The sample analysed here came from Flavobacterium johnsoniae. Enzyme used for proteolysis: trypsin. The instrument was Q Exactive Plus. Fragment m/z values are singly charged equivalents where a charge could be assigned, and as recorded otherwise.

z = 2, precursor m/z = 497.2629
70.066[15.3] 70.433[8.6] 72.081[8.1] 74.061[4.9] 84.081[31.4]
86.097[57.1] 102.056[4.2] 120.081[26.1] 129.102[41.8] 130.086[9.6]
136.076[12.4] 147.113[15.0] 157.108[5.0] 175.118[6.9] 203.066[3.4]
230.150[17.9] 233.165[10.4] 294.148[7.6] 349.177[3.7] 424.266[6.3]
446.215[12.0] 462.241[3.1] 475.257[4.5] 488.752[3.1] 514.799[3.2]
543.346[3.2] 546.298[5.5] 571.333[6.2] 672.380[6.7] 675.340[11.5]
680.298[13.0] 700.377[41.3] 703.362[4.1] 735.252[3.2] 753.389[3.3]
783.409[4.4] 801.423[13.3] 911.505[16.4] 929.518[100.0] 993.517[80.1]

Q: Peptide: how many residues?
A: 8 amino acid residues.

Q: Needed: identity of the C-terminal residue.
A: Lysine, K.

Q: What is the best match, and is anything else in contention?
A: RPGIFEM(ox)K
Certainty: 99%

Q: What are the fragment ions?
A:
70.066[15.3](immonium P) 70.433[8.6](n/a) 72.081[8.1](n/a) 74.061[4.9](n/a) 84.081[31.4](immonium K-NH3)
86.097[57.1](immonium L/I) 102.056[4.2](immonium E) 120.081[26.1](immonium F) 129.102[41.8](y1-H2O+) 130.086[9.6](y1-NH3+)
136.076[12.4](n/a) 147.113[15.0](y1+) 157.108[5.0](n/a) 175.118[6.9](n/a) 203.066[3.4](n/a)
230.150[17.9](y2-CH4SO+) 233.165[10.4](n/a) 294.148[7.6](y2+) 349.177[3.7](n/a) 424.266[6.3](b4+)
446.215[12.0](n/a) 462.241[3.1](n/a) 475.257[4.5](n/a) 488.752[3.1](precursor-NH3++) 514.799[3.2](n/a)
543.346[3.2](n/a) 546.298[5.5](n/a) 571.333[6.2](b5+) 672.380[6.7](a6+) 675.340[11.5](n/a)
680.298[13.0](n/a) 700.377[41.3](b6+) 703.362[4.1](n/a) 735.252[3.2](n/a) 753.389[3.3](n/a)
783.409[4.4](b7-CH4SO+) 801.423[13.3](n/a) 911.505[16.4](n/a) 929.518[100.0](n/a) 993.517[80.1](precursor+)

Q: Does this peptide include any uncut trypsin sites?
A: Missed sites: 0.

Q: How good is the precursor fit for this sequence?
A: The expected m/z is 497.2629, making the error -0.1 ppm.

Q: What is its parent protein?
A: Protein involved in polysaccharide export, contains SLBB domain of the beta-grasp fold (SAMN05444388_103343, A0A1M5L632), residues 330 to 337 (other genes whose proteins hold it: 1).